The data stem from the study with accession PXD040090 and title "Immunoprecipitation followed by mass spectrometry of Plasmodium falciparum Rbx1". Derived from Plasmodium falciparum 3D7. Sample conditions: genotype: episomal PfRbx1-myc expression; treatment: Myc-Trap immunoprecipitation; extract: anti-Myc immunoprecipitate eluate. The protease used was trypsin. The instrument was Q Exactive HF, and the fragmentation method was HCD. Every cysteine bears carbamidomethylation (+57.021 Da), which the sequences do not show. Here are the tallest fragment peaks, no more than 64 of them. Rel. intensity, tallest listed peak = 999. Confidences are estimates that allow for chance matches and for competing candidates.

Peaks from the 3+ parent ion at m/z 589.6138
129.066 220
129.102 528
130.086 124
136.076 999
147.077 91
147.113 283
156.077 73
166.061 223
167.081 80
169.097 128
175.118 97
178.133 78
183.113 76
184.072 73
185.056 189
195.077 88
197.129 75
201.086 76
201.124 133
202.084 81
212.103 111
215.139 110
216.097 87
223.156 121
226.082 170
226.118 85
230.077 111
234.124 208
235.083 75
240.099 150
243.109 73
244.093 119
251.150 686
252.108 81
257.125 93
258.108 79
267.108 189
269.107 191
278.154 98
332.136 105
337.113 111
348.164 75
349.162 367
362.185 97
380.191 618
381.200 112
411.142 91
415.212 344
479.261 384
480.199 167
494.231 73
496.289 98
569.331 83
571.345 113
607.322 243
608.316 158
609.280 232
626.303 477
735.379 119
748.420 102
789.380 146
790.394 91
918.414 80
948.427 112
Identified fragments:
ion	m/z
y1 +K	147.113
y2 +M	278.154
y3 +H	415.212
y5 +PN	626.303
y6 +Y	789.380
y7 +E	918.414
b2 +LH	251.150
b3 +E	380.191
b4 +V	479.261
b5 +Q	607.322
b6 +Q	735.379
y1-H2O	129.102
y1-NH3	130.086
y5-NH3	609.280
b3-H2O	362.185
a2	223.156
PN internal	212.103
NE-CO internal	216.097
NE-H2O internal	226.082
QN internal	243.109
NE internal	244.093
NH internal	252.108
QQ internal	257.125
HE internal	267.108
HM internal	269.107
PNH internal	349.162
PNHM internal	480.199
imm. Y	136.076
First choice: LHEVQQNEYPNHMK
Match confidence: secure
Lower-ranked matches: none
Molecular formula: C76H115N23O24S; Theoretical neutral mass: 1765.8206 Da; Share of listed intensity explained: 65%; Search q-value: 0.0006; Protein: Fumarate hydratase (PF3D7_0927300, Q8I2N6); Protein positions: 261-274; Taxon: Plasmodium falciparum; Measured neutral mass: 1765.820 Da; Residues whose order the peaks leave open: L1-H2, P10-N11